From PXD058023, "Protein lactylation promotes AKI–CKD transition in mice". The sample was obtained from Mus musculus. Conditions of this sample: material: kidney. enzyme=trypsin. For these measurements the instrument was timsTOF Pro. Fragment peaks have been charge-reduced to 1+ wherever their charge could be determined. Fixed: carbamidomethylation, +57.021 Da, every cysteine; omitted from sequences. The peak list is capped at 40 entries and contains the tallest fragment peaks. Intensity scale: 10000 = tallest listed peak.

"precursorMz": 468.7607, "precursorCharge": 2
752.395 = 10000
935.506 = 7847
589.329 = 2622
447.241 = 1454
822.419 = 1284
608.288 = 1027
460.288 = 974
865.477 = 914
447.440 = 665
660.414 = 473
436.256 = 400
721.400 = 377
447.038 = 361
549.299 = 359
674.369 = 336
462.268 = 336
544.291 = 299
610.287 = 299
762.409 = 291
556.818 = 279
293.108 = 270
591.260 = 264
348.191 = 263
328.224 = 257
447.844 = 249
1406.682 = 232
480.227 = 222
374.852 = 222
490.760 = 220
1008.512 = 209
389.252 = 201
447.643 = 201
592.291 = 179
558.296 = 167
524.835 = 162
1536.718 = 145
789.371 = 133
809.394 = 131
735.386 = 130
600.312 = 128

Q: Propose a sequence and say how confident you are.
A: ALYEAK[hydroxyisobutyryl]R, probability 0.90

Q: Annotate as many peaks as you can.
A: {"b3": 348.191, "y2": 389.252, "y3": 460.288, "y4": 589.329, "y5": 752.395, "b6": 762.409, "y6": 865.477}